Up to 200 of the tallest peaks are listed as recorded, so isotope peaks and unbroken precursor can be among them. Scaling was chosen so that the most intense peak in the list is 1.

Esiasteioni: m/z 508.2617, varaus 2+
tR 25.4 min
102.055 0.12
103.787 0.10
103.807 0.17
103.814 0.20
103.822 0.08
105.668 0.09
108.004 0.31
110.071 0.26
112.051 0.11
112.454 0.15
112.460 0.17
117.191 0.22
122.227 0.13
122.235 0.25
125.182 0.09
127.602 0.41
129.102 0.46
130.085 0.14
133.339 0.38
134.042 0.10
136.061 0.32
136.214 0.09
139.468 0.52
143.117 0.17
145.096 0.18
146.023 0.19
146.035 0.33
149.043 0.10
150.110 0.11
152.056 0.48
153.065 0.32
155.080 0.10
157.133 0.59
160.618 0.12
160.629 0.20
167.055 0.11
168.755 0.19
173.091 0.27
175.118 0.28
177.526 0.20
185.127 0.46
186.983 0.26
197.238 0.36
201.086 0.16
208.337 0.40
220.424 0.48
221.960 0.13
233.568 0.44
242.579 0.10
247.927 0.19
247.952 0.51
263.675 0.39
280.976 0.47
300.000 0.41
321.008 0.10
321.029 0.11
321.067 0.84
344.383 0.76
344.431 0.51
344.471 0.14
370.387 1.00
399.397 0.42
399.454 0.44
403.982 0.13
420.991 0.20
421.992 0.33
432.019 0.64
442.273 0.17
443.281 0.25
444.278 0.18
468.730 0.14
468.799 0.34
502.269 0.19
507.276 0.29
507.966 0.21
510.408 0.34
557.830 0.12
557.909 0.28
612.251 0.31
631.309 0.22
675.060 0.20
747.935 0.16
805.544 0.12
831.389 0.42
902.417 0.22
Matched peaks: 102.055: imm E, 157.133: a(2), 175.118: y(1), 185.127: b(2), 502.269: y(4), 631.309: y(5), 831.389: y(7), 902.417: y(8)
Candidates, best first:
1) LAAEEQAQR (90%)
Chemical formula: C41H70N14O16
Calculated monoisotopic mass: 1014.5094 Da
Precursor error: -0.6 ppm
Bond coverage: 5 of 8
Observed mass: 1014.509 Da

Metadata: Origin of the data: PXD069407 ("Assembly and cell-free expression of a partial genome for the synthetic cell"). Recorded for this sample: material: cell-free expression reaction (PURE system); time: 16 h at 37 °C; extract: tryptic digest. Digest: trypsin. The instrument used was Q Exactive.